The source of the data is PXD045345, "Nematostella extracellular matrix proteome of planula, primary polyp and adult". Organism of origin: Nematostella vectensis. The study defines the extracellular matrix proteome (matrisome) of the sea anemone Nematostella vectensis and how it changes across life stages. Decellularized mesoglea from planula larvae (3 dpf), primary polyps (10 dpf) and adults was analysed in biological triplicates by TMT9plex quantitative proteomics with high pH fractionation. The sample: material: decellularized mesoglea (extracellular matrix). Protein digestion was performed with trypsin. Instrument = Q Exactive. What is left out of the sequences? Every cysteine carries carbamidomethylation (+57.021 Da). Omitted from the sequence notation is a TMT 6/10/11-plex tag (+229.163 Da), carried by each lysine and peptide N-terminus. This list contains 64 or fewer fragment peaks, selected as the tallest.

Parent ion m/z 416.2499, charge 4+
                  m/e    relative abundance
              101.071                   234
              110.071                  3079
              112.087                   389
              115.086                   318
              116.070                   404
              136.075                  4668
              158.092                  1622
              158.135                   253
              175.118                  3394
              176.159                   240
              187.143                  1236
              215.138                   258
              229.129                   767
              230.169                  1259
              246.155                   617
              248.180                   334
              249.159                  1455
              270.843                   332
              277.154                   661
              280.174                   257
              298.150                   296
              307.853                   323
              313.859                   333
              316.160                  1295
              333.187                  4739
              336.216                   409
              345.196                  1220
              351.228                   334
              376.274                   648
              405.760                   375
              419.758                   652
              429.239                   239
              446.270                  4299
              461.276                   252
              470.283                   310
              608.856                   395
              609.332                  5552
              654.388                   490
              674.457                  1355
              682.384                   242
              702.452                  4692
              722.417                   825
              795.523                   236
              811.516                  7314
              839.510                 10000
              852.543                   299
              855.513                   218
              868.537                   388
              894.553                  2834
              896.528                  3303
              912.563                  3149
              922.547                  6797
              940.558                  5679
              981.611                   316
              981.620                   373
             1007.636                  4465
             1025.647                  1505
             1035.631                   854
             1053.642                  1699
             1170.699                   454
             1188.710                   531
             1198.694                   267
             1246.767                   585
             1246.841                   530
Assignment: DKHTLYISAR - confident
Formula: C69[13C]8H126N18[15N]2O20; Mass error: +2.3 ppm; Share of listed intensity explained: 79%; Backbone bonds with an ion: 9 of 9; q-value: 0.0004; Precursor neutral mass: 1660.970 Da
Labelled peaks: y1 = 175.118 | y2 = 246.155 | y3 = 333.187 | y4 = 446.270 | y5 = 609.332 | y6 = 722.417 | b1 = 345.196 | b2 = 702.452 | b3 = 839.510 | b4 = 940.558 | b5 = 1053.642 | b6++ = 608.856 | y1-NH3 = 158.092 | y2-NH3 = 229.129 | y3-NH3 = 316.160 | y4-NH3 = 429.239 | b4-H2O = 922.547 | b5-H2O = 1035.631 | b6-H2O = 1198.694 | a2 = 674.457 | a3 = 811.516 | a4 = 912.563 | a5 = 1025.647 | internal TL-CO = 187.143 | internal TL = 215.138 | internal LY-CO = 249.159 | internal LY = 277.154 | Imm-H = 110.071 | Imm-R-NH3 = 112.087 | Imm-Y = 136.075 | cleaved tag = 230.169